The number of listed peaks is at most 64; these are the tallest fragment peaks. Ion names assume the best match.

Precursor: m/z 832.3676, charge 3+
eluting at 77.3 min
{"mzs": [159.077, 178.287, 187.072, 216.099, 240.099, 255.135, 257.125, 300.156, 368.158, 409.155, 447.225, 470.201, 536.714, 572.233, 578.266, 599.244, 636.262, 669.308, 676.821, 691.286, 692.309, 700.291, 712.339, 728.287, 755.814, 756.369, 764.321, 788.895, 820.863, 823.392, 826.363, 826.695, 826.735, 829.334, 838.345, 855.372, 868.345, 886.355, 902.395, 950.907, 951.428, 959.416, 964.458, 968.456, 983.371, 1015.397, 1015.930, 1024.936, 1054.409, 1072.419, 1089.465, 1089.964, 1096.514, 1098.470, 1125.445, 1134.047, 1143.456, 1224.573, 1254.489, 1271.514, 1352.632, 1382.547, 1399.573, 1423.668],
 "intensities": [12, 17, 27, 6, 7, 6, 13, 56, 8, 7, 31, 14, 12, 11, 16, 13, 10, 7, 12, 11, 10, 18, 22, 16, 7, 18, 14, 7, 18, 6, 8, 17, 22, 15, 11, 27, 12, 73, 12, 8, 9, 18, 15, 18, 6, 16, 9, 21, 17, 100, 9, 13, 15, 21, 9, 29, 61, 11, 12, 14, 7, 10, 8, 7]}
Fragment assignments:
159.077  a2
187.072  b2
257.125  int(QQ)
300.156  b3
409.155  int(MNY)
447.225  b4
470.201  y4
536.714  y10++
572.233  y11++
578.266  b5
599.244  y5
636.262  y12++
691.286  y13-H2O++
692.309  b6
700.291  y13++
728.287  y6
755.814  y14-NH3++
764.321  y14++
820.863  y15++
826.363  precursor-H2O+++
826.695  precursor-NH3+++
829.334  y7
838.345  b7-NH3
855.372  b7
868.345  y8-H2O
886.355  y8
902.395  y16++
950.907  y17-NH3++
951.428  b8-NH3
959.416  y17++
968.456  b8
1015.397  y9
1015.930  y18-H2O++
1024.936  y18++
1054.409  y10-H2O
1072.419  y10
1089.465  y19-H2O++
1089.964  y19-NH3++
1096.514  b9
1098.470  y19++
1125.445  y11-H2O
1143.456  y11
1224.573  b10
1254.489  y12-NH3
1271.514  y12
1352.632  b11
1382.547  y13-NH3
1399.573  y13
1423.668  b12
First choice: DALFMNYLQQQAGEGTEEHQDA (very strong, 99%)
PTMs: none | Precursor mass error: +4.1 ppm | Bond coverage: 17 of 21 | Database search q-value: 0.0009 | Protein: Protein-export protein SecB (secB, P0AG88) | Protein's organism: Escherichia coli | Residues the ladder does not order: D1-A2, H19-A22

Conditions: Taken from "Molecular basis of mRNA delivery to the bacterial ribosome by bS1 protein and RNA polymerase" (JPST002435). Sampled organism(s): Escherichia coli. The sample was digested using trypsin. Recorded with HCD fragmentation (instrument: Orbitrap Fusion Lumos).